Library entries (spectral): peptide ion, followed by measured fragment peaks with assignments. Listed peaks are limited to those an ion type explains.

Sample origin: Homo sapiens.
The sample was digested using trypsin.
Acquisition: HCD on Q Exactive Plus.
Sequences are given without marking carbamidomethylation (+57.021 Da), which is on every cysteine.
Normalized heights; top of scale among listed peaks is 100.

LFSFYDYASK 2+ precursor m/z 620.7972
120.081	51	immonium F
129.102	4	y1-H2O
136.075	10	immonium Y
147.112	5	y1
207.113	13	internal FS-CO
233.165	87	a2
234.144	10	y2
235.107	9	internal FS
261.159	26	b2
305.182	14	y3
330.182	6	b3-H2O
348.193	7	b3
468.244	25	y4
513.199	15	internal SFYD
583.270	16	y5
746.336	38	y6
893.400	23	y7
980.437	100	y8
1127.500	20	y9
Confidence: 0.99